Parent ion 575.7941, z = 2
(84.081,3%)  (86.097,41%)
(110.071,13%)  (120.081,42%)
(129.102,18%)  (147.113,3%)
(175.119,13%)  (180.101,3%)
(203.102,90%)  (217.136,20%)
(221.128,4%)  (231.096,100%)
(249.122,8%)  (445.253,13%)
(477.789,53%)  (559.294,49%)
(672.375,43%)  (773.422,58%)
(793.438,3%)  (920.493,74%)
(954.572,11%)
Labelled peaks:
175.12	y1 +R
445.25	y4 +AQA
559.29	y5 +N
672.38	y6 +L
773.42	y7 +T
920.49	y8 +F
231.10	b2 +TE
203.10	a2
221.13	int(FT-CO)
249.12	int(FT)
86.10	imm L/I
120.08	imm F
Candidate peptides:
* TEFTLNAQAR | 99%
Monoisotopic mass: 1149.5778 Da; Cleavages seen: 6 of 9; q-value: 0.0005; From protein: Large ribosomal subunit protein bL25 (rplY, Q88PX7); Protein positions: 2-11

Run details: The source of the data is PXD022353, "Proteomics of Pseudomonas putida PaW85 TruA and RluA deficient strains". organism=Pseudomonas putida KT2440. Recorded for this sample: strain: PaW85 (KT2440 isogenic); material: whole cells; genotype: rluA deletion; medium: M9 glucose + casamino acids; time: mid-log phase. Peptides were produced with trypsin as the protease. Instrument: LTQ Orbitrap XL.